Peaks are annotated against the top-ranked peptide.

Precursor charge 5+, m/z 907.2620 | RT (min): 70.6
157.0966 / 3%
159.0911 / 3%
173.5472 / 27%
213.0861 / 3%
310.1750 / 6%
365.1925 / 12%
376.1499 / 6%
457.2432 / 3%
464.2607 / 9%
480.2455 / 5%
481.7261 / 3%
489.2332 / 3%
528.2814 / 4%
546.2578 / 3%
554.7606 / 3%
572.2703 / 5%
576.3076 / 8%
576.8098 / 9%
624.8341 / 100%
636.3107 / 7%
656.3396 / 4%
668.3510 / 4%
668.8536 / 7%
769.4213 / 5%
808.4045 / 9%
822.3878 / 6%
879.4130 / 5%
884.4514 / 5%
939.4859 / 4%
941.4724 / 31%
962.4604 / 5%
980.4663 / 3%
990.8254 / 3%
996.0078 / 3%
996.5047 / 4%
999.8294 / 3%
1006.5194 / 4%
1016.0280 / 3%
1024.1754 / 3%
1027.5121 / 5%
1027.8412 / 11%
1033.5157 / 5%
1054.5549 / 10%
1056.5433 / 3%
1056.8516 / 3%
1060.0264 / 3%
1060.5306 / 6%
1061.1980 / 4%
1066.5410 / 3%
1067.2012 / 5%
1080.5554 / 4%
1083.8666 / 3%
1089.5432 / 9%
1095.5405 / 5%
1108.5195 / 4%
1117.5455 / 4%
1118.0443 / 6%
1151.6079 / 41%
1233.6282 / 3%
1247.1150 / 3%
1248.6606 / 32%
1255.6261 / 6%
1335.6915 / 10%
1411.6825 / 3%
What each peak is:
- 310.1750: y2
- 457.2432: y3
- 528.2814: y4
- 656.3396: y5
- 769.4213: y6
- 884.4514: y7
- 941.4724: y8
- 1054.5549: y9
- 1151.6079: y10
- 576.3076: y10++
- 1248.6606: y11
- 624.8341: y11++
- 1335.6915: y12
- 668.3510: y12++
- 365.1925: b3
- 464.2607: b4
- 636.3107: b6
- 822.3878: b7
- 879.4130: b8
- 980.4663: b9
- 1108.5195: b10
- 554.7606: b10++
- 996.0078: b18++
- 1060.0264: b19++
- 1117.5455: b20++
- 999.8294: b26+++
- 1033.5157: b27+++
- 1066.5410: b28+++
- 1095.5405: b29+++
- 481.7261: b9-H2O++
- 157.0966: VG internal
- 213.0861: PD internal
- 376.1499: PDY internal
- 480.2455: PPIGD internal
- 489.2332: PDYL internal
- 159.0911: Imm-W
- 576.8098: y10++ isotope
- 996.5047: b18++ isotope
- 1060.5306: b19++ isotope
- 1118.0443: b20++ isotope
Peptide call: LNHVGDWGTQFGMLIAHLQDKFPDYLTVSPPIGDLQAFYK
Posterior probability: 99%
Modified residues: none; Formula: C212H311N51O58S; Calculated monoisotopic mass: 4531.2675 Da; Precursor error: +1.4 ppm; Share of listed intensity explained: 74%; Bonds covered: 23 of 39; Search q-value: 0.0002; Source protein: Arginine--tRNA ligase, cytoplasmic (Rars1, Q9D0I9); Position in protein: 235-274; Organism: Mus musculus; Observed mass: 4531.274 Da; Residues the ladder does not order: L1-H3, G5-D6, F11-L18, K21-L26, Y39-K40

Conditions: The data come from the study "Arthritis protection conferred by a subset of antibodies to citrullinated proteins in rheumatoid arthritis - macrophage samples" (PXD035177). The sample was prepared from Mus musculus. Proteolytic enzyme: trypsin. Tandem mass spectra were obtained on Orbitrap Fusion Lumos by means of HCD fragmentation.